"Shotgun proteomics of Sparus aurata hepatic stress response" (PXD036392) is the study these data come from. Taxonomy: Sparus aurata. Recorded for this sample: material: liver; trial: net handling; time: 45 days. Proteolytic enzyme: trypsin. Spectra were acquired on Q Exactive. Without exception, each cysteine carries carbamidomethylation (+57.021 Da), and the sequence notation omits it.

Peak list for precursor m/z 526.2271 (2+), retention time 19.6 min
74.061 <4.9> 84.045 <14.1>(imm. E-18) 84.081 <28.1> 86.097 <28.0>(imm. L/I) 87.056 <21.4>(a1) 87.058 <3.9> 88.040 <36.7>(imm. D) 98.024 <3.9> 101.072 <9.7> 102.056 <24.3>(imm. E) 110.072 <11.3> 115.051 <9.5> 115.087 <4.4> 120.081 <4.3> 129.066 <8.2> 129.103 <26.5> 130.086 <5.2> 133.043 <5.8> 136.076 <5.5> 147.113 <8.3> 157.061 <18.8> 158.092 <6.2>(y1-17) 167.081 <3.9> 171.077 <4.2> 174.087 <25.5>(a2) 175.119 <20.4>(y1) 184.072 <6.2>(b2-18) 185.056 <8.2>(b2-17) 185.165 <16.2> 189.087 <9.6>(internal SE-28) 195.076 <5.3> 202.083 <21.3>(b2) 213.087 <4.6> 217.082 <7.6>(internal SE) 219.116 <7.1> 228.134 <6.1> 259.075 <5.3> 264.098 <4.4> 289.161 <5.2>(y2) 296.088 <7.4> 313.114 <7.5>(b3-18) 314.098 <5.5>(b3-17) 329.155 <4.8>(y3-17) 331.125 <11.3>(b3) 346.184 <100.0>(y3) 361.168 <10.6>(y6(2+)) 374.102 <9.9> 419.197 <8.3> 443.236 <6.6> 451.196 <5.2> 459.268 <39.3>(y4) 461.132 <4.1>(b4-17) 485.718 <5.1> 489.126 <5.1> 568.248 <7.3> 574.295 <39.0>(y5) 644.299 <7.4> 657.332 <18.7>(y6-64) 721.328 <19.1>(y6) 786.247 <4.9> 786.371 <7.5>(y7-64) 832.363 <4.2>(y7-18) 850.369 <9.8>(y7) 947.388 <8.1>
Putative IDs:
- NSEM[Oxidation]DIGNR	confident
Mods: oxidation on M4 | Calculated monoisotopic mass: 1050.4400 Da | Precursor mass error: -0.4 ppm | Matched intensity: 64% | Backbone bonds with an ion: 7 of 8 | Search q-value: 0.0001 | Source protein: protein-glutamine gamma-glutamyltransferase (tgm2l, A0A671VEC6) | Organism: Sparus aurata | Measured neutral mass: 1050.440 Da